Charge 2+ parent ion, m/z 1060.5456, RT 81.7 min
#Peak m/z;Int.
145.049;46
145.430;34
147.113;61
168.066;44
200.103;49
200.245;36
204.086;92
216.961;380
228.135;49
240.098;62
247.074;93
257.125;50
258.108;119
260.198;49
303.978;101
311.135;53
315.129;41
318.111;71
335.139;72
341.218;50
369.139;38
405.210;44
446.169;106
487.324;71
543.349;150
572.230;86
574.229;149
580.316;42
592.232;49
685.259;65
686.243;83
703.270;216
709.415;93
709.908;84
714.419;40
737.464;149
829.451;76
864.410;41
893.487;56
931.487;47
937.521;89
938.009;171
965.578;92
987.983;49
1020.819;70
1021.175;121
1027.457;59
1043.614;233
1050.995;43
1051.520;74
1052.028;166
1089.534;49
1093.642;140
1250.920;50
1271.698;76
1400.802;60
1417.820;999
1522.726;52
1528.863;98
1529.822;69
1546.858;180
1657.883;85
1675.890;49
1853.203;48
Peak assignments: {"147.11": "y1", "260.20": "y2", "487.32": "y4", "737.46": "y6", "965.58": "y8", "1093.64": "y9", "1417.82": "y12", "709.42": "y12++", "1546.86": "y13", "937.52": "y16++", "247.07": "b2", "318.11": "b3", "446.17": "b4", "574.23": "b5", "703.27": "b6", "1027.46": "b9", "1400.80": "y12-NH3", "1528.86": "y13-H2O", "1529.82": "y13-NH3", "1657.88": "y14-NH3", "829.45": "y14-NH3++", "893.49": "y15-NH3++", "685.26": "b6-H2O", "686.24": "b6-NH3", "1051.52": "precursor-H2O++", "1052.03": "precursor-NH3++", "200.10": "int. AQ", "228.14": "int. NI", "240.10": "int. QE-H2O", "257.13": "int. QQ", "258.11": "int. QE", "315.13": "int. DAQ", "341.22": "int. LNL"}
Call: MDAQQEPNIQLDHLNLLK
How sure: secure, 99%
Calculated monoisotopic mass: 2119.0732 Da
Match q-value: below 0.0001
Taxon: Bos taurus
Precursor neutral mass: 2119.077 Da
Stretches of unproven order: M1-D2, P7-I9, L11-D12, H13-L14, N15-L16

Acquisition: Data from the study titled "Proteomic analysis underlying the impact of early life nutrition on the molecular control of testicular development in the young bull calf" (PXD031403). The sample was prepared from Bos taurus. Sample conditions: material: testes parenchyma. Digestion: trypsin. Instrument = Q Exactive; fragmentation = HCD.